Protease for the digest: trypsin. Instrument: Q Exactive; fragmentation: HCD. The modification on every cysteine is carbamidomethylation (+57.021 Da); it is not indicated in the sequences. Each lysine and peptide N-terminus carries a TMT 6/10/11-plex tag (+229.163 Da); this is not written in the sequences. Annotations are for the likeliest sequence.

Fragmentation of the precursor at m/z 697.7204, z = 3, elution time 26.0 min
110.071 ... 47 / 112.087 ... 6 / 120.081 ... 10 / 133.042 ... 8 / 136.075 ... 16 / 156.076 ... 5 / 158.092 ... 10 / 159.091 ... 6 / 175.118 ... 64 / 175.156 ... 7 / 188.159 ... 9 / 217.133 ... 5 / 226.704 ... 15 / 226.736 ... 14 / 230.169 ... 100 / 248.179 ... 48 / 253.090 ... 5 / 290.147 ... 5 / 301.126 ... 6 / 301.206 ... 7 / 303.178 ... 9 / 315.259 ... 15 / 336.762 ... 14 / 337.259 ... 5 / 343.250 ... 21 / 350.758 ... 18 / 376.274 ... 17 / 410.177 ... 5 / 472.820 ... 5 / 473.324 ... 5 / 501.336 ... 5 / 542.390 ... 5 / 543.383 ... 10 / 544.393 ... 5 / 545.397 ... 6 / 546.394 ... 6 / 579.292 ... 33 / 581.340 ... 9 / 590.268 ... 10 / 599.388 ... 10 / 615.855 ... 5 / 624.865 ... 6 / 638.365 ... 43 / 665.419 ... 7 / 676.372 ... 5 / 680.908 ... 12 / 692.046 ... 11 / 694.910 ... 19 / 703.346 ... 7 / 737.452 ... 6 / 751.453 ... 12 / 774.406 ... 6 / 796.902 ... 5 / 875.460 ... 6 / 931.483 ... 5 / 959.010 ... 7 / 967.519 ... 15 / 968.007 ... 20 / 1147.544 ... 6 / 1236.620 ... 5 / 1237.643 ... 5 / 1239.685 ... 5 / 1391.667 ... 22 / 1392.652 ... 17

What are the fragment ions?
m/z 175.118: y1 +R
m/z 290.147: y2 +D
m/z 590.268: y4 +YH
m/z 703.346: y5 +L
m/z 1147.544: y9
m/z 1391.667: y11 +PF
m/z 343.250: b1 +L
m/z 350.758: b2++ +K
m/z 472.820: b4++ +PF
m/z 501.336: b5++ +G
m/z 581.340: b6++ +C
m/z 638.365: b7++ +N
m/z 694.910: b8++ +L
m/z 751.453: b9++ +L
m/z 959.010: b12++ +YHD
m/z 158.092: y1-NH3
m/z 410.177: y3-NH3
m/z 315.259: a1
m/z 692.046: prec-NH3+++
m/z 253.090: HD internal
m/z 301.126: YH internal
m/z 110.071: imm(H)
m/z 112.087: imm(R-NH3)
m/z 120.081: imm(F)
m/z 133.042: imm(C(cam))
m/z 136.075: imm(Y)
m/z 230.169: cleaved tag
m/z 473.324: b4++ 13C
m/z 1392.652: y11 13C

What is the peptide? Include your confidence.
LKPFGCNLLYHDR
ID confidence: almost certain

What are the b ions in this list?
b1, b2, b4, b5, b6, b7, b8, b9 and b12.

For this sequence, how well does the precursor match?
That is an error of -5.1 ppm, since the calculated m/z is 697.7240.

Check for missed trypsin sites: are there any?
Zero missed sites.

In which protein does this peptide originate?
Formate dehydrogenase, chloroplastic/mitochondrial (FDH1, Q9S7E4), residues 216 to 228; it is shared, with other genes numbering 2.